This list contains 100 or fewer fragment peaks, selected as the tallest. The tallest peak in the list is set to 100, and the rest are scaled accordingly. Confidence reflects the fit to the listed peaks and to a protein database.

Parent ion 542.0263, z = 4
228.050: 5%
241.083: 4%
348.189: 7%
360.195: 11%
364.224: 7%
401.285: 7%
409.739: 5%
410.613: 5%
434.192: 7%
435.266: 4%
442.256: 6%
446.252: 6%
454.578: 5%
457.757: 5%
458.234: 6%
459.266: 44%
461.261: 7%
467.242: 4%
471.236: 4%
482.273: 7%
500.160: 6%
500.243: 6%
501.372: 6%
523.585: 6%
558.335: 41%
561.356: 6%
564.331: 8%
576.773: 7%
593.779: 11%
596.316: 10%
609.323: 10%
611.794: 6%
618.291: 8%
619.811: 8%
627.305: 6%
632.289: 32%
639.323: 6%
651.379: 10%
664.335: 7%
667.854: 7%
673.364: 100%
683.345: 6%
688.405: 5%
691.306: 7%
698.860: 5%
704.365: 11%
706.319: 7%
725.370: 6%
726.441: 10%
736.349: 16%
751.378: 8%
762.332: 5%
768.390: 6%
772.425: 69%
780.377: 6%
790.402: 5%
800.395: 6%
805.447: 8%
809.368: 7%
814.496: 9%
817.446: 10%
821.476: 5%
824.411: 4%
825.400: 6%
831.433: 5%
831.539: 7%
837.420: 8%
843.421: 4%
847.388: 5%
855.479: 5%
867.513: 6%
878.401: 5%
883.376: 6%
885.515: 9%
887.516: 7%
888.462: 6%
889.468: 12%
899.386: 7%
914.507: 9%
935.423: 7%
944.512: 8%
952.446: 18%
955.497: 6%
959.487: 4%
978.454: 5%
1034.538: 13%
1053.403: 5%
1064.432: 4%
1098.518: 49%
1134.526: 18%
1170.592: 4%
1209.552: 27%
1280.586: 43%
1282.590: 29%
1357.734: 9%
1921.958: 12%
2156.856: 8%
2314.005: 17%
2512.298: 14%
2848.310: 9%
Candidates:
#1 KAM[Oxidation]KGFGTDEQAIVDVVANR - 0.99
Modifications: oxidation on M3
Molecular formula: C92H153N27O31S
Explained intensity: 39%
Bond coverage: 10 of 19
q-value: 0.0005
Protein's organism: Homo sapiens
Observed mass: 2164.076 Da
Ion assignments: y3 at 360.195, b4-NH3 at 458.234, y4 at 459.266, y5 at 558.335, b12-NH3 2+ at 632.289, b19 3+ at 664.335, y6 at 673.364, y7 at 772.425, b8 at 837.420, y8-H2O at 867.513, y8 at 885.515, b9-NH3 at 935.423, b9 at 952.446, b11 at 1209.552, b12 at 1280.586

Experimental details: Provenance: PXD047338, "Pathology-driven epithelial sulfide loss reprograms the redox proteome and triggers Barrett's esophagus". The sample was sourced from Homo sapiens. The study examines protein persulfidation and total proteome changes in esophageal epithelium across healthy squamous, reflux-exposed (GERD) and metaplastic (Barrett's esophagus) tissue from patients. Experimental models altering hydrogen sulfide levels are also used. Sample details: material: esophageal biopsy. Protease used: trypsin. For these measurements the instrument was timsTOF Pro 2.